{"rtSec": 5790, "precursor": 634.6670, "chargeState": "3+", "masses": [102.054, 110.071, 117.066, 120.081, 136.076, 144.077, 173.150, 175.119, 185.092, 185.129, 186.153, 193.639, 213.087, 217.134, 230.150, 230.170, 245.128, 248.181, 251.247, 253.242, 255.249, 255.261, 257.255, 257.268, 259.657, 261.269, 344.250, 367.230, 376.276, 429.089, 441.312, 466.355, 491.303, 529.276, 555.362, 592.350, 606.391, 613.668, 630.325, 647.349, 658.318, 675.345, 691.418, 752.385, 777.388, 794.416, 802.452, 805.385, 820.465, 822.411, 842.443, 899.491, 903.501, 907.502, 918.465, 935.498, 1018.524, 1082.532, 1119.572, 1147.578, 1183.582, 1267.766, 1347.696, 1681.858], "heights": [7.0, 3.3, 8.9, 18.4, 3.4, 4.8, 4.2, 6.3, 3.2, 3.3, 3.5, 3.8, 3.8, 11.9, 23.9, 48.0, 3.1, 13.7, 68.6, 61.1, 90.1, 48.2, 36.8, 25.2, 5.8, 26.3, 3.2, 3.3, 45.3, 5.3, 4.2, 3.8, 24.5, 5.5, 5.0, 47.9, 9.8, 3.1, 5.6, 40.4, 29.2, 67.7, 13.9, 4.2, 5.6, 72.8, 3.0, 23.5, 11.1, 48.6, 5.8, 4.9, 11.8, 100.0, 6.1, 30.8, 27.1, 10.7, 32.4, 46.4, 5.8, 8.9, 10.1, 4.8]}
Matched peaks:
  376.276 y1 +K[TMT6plex]
  491.303 y2 +D
  592.350 y3 +T
  691.418 y4 +V
  820.465 y5 +E
  193.639 b1++ +[TMT6plex]-R
  675.345 b3 +C[Carbamidomethyl]E
  822.411 b4 +F
  935.498 b5 +I
  1082.532 b6 +M[Oxidation]
  802.452 y5-H2O
  903.501 y6-CH4SO
  529.276 b2-NH3
  658.318 b3-NH3
  805.385 b4-NH3
  918.465 b5-NH3
  1147.578 b7-CH4SO
  1347.696 b9-CH4SO
  647.349 a3
  794.416 a4
  907.502 a5
  102.054 Imm-E
  120.081 Imm-F
  230.170 intact tag
Best hit: [TMT6plex]-RC[Carbamidomethyl]EFIM[Oxidation]EVTDK[TMT6plex]
Certainty: 0.99
Chemical formula: C76[13C]8H138N18[15N]2O25S2
Intensity explained: 55%
Backbone bonds with an ion: 9 of 10
Neutral mass: 1900.979 Da
Residues whose order the peaks leave open: C2-E3

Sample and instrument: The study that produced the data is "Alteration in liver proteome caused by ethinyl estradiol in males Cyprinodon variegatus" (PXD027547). The specimen is from Cyprinodon variegatus. The sample: run type: fraction series; material: liver; sex: male; TMT mix: 5 ethinyl estradiol 100 ng/L pools and 5 solvent control (DMSO) pools; time: 7 days exposure. Proteins were digested with trypsin. The experiment used LTQ Orbitrap Elite as its mass spectrometer.